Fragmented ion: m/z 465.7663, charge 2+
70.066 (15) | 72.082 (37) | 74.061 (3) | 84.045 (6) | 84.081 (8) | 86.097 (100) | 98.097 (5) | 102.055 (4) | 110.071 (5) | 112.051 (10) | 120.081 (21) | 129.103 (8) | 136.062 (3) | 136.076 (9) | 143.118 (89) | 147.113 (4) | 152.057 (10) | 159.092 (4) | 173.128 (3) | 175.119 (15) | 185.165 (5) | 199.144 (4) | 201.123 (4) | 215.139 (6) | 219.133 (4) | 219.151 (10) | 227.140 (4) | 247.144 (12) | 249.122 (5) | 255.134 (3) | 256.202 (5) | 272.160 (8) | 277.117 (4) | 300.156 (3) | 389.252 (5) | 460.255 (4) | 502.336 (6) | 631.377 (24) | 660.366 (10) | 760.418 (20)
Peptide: (cam)-LEELTLR, probability 0.90
Modified residues: carbamidomethylation on the N-terminus
Calculated monoisotopic mass: 929.5182 Da
Share of listed intensity explained: 57%
Source protein: Hypoxia up-regulated protein 1 (Hyou1, Q9JKR6)
Position in protein: 723-729
Measured neutral mass: 929.518 Da
Order taken from the database: T5-L6
Fragment ions: {"y1": 175.119, "y3": 389.252, "y4": 502.336, "y5": 631.377, "y6": 760.418, "b2": 300.156, "a1": 143.118, "a2": 272.160, "internal LT": 215.139, "immonium T": 74.061, "immonium E-H2O": 84.045, "immonium L/I": 86.097, "immonium E": 102.055}

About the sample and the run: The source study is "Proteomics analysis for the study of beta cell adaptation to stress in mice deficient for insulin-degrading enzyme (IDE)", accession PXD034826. The sample derives from Mus musculus. The sample: strain: NOD; material: pancreatic islets. The peptides come from proteins digested with trypsin. Spectra were acquired on timsTOF. Note that fragments of known charge are reported as if singly charged.